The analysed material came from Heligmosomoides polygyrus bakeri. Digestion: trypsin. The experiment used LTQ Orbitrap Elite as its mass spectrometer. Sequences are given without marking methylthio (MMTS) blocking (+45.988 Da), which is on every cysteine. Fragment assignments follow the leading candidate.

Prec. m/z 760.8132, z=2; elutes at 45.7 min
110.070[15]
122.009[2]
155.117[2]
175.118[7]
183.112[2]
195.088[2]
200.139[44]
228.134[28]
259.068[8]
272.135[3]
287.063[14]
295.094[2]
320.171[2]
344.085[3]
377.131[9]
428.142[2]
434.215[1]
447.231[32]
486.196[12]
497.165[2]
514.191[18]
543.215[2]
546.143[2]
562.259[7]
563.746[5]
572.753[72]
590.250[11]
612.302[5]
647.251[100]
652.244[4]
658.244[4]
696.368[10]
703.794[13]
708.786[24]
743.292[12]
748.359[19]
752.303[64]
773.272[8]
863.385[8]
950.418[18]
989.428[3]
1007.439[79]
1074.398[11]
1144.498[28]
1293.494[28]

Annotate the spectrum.
110.070 is Imm-H, 175.118 is y1, 195.088 is internal HG, 200.139 is a2, 228.134 is b2, 259.068 is internal CH-CO, 272.135 is y2-NH3, 287.063 is internal CH, 344.085 is internal CHG, 377.131 is b3, 447.231 is y4, 486.196 is a4, 497.165 is b4-NH3, 514.191 is b4, 562.259 is y5, 563.746 is y11-H2O++, 572.753 is y11++, 647.251 is y12++, 658.244 is b6, 703.794 is y13++, 748.359 is y7, 752.303 is precursor-NH3++, 773.272 is b7, 863.385 is y8, 950.418 is y9, 989.428 is y10-H2O, 1007.439 is y10, 1074.398 is b10, 1144.498 is y11, 1293.494 is y12

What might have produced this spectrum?
NICHGSDSVDSANR (confident)

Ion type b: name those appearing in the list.
b2, b3, b4, b6, b7 and b10.

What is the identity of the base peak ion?
Peak m/z 647.251 -> y12++: the last 12 residues (CHGSDSVDSANR), charge 2+.